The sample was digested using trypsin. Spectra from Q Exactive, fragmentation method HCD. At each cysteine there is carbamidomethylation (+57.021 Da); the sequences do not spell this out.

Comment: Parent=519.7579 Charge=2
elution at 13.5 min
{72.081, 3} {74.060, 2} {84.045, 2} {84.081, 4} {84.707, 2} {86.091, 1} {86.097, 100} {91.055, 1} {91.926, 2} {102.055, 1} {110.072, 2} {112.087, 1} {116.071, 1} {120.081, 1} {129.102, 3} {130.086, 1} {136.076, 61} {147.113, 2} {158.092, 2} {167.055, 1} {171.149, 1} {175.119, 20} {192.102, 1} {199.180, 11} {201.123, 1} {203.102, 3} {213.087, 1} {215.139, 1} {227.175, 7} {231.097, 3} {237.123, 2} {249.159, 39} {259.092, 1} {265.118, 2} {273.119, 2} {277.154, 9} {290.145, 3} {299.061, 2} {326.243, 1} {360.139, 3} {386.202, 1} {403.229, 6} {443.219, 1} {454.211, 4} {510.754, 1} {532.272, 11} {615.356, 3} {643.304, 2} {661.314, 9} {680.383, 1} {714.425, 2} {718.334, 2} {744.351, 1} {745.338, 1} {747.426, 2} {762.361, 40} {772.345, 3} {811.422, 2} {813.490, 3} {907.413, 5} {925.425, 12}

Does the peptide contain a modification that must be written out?
Nope.

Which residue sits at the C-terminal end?
Arginine (R)

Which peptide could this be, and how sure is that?
#1 IYTEEIDR, 0.99

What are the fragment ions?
[(74.060, "imm T"), (84.045, "imm E-H2O"), (86.097, "imm L/I"), (102.055, "imm E"), (112.087, "imm R-NH3"), (136.076, "imm Y"), (158.092, "y1-NH3"), (175.119, "y1"), (203.102, "internal TE-CO"), (213.087, "internal TE-H2O"), (231.097, "internal TE"), (237.123, "internal YT-CO"), (249.159, "a2"), (259.092, "internal EE"), (265.118, "internal YT"), (273.119, "y2-NH3"), (277.154, "b2"), (290.145, "y2"), (360.139, "internal TEE"), (386.202, "y3-NH3"), (403.229, "y3"), (454.211, "y7-H2O++"), (510.754, "parent-H2O++"), (532.272, "y4"), (643.304, "y5-H2O"), (661.314, "y5"), (744.351, "y6-H2O"), (745.338, "y6-NH3"), (762.361, "y6"), (907.413, "y7-H2O"), (925.425, "y7")]